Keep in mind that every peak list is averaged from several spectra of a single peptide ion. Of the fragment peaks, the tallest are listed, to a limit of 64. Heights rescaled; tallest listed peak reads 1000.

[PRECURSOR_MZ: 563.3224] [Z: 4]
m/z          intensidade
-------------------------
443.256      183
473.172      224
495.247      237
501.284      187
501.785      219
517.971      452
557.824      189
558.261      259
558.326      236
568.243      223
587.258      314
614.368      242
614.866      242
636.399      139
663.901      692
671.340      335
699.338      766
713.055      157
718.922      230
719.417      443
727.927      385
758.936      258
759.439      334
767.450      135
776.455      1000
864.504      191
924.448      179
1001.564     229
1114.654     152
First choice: IPQSC(+57.02)LPQVLLHLDKLFTK (very high)
Mods: carbamidomethylation on C5; Molecular formula: C104H172N26O27S; Order taken from the database: P2-L6, L13-D14, K15-K19
Explained peaks:
  776.46 y13++
  699.34 b6
  663.90 y11++
  517.97 y13+++
  719.42 y12-NH3++
  727.93 y12++
  671.34 a6
  614.87 y10++ isotope
  614.37 y10++
  558.33 y9++ isotope
  718.92 y12-H2O++
  1001.56 y8
  473.17 internal PQSC(+57.02)
  568.24 b5-H2O
  501.79 y8++ isotope
  864.50 y7
  557.82 y9++
  501.28 y8++
  924.45 b8
  713.06 y18+++
  1114.65 y9
  636.40 y5
  767.45 y13-H2O++

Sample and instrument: organism=Zea mays. Note that fragmentation was by CID.